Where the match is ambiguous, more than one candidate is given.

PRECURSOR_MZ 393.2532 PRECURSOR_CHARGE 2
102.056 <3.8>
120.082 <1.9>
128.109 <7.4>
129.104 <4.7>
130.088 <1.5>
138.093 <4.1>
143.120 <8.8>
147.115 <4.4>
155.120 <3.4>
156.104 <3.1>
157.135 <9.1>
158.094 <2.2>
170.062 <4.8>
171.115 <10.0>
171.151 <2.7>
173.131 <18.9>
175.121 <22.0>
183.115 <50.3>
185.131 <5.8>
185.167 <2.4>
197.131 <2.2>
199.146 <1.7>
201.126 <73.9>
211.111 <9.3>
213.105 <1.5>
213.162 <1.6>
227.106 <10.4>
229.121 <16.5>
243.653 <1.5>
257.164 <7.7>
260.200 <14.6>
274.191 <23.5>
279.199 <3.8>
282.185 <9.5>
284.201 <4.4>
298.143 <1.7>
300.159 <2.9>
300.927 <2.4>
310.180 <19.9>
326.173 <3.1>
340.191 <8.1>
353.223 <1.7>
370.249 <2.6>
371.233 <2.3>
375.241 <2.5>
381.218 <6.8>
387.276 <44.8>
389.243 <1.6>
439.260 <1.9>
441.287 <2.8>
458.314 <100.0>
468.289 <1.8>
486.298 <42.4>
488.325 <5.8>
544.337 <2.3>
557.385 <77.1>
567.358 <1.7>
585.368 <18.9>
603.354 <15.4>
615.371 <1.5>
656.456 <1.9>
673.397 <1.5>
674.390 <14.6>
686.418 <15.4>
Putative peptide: EVVALVR (99%)
Chemical formula: C35H64N10O10
Precursor error: +14.2 ppm
Matched intensity: 61%
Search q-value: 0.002
Neutral mass: 784.492 Da
Residues whose order the peaks leave open: none
Fragment ions: 458.314 -> y4 | 557.385 -> y5 | 201.126 -> a2 | 387.276 -> y3 | 274.191 -> y2 | 175.121 -> y1 | 310.180 -> b3-H2O | 229.121 -> b2 | 171.115 -> int(VA) | 211.111 -> b2-H2O | 157.135 -> int(AL-CO) | 143.120 -> int(VA-CO) | 257.164 -> y2-NH3 | 381.218 -> b4-H2O | 185.131 -> int(AL) | 284.201 -> int(VAL) | 102.056 -> a1 | 279.199 -> y5 2+ | 441.287 -> y4-NH3 | 171.151 -> int(VV-CO) | 370.249 -> y3-NH3 | 185.167 -> int(LV-CO) | 158.094 -> y1-NH3 | 656.456 -> y6 | 199.146 -> int(VV) | 213.162 -> int(LV)
Probably co-isolated: VTVPEIK, 2+, precursor 393.25. Ions: 147.115 -> y1 | 260.200 -> y2 | 389.243 -> y3 | 486.298 -> y4 | 585.368 -> y5 | 686.418 -> y6

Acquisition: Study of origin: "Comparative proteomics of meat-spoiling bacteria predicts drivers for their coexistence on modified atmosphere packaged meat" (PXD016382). The sample was digested using trypsin. Tandem mass spectra were obtained on Q Exactive HF-X by means of HCD fragmentation.